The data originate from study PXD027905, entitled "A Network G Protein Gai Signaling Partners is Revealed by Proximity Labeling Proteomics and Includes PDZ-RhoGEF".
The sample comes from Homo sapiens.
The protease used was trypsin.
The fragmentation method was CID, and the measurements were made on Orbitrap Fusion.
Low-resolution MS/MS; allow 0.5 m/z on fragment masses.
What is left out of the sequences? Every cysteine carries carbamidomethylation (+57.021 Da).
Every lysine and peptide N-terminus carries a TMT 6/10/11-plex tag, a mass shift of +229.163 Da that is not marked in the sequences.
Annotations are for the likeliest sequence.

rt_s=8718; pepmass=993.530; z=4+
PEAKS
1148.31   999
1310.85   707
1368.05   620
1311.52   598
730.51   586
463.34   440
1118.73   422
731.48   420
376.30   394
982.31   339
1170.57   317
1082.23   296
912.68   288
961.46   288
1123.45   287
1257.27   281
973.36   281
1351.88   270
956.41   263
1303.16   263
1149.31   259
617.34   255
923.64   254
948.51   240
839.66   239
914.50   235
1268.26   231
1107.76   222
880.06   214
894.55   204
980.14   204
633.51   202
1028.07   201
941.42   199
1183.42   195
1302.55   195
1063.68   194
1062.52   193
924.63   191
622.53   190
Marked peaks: {"y1": 376.30, "y2": 463.34, "b5": 617.34, "y4": 633.51, "b6": 730.51, "b8": 914.50, "y7": 1062.52, "y17++": 1148.31, "y20++": 1310.85, "b12": 1351.88, "y21++": 1368.05}
Suggested sequence: SSAAALPSPILNPDIPYNQLFINNEWQDAVSK (confidence 90%)
Mods: only the fixed ones; Formula: C175[13C]8H282N42[15N]2O54; Matched intensity: 39%; Protein match: Aldehyde dehydrogenase X, mitochondrial (ALDH1B1, P30837); Precursor neutral mass: 3970.091 Da